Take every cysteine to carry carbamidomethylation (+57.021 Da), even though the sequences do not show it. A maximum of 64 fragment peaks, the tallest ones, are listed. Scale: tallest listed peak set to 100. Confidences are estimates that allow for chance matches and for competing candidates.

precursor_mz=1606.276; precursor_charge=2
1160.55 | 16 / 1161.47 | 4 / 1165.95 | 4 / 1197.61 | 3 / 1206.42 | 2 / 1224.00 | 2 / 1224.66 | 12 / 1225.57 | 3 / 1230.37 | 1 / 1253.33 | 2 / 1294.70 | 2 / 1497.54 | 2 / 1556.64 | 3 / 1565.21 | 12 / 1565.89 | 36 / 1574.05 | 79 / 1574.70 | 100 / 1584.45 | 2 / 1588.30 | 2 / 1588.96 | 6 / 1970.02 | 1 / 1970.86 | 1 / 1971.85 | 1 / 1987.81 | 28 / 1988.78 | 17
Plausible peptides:
- (+26)-QLYEEEIRELQSQISDTSVVLSM(ox)DNSR (prob. 35%)
Observed mass: 3210.537 Da
Annotation:
1160.55 | 16 <n/a> / 1161.47 | 4 <n/a> / 1165.95 | 4 <n/a> / 1197.61 | 3 <y21^2> / 1206.42 | 2 <n/a> / 1224.00 | 2 <n/a> / 1224.66 | 12 <y11> / 1225.57 | 3 <y11+i> / 1230.37 | 1 <n/a> / 1253.33 | 2 <n/a> / 1294.70 | 2 <n/a> / 1497.54 | 2 <n/a> / 1556.64 | 3 <n/a> / 1565.21 | 12 <n/a> / 1565.89 | 36 <n/a> / 1574.05 | 79 <n/a> / 1574.70 | 100 <n/a> / 1584.45 | 2 <n/a> / 1588.30 | 2 <n/a> / 1588.96 | 6 <n/a> / 1970.02 | 1 <n/a> / 1970.86 | 1 <n/a> / 1971.85 | 1 <n/a> / 1987.81 | 28 <b16> / 1988.78 | 17 <b16+i>

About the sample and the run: The sample was obtained from Homo sapiens. The study asks how the paralogous pseudokinases NRBP1 and NRBP2 regulate LINE1 retrotransposition. Endogenous NRBP1/2 was immunoprecipitated from MCF-7 cells with an antibody recognising both proteins and compared with a normal rabbit IgG control, in three replicates, to define the interactome. CHAPS lysis, anti-NRBP1/2 or IgG immunoprecipitation on Protein G Dynabeads, 4–12% Bis-Tris gel, in-gel trypsin digestion; nanoLC C18 on LTQ Orbitrap XL (TOP5) or Orbitrap Elite (TOP25), data-dependent acquisition. Conditions of this sample: strain: MCF-7; material: cells; extract: immunoprecipitate, in-gel trypsin digest. The proteins had been digested by trypsin. Fragment m/z values are accurate only to about 0.5.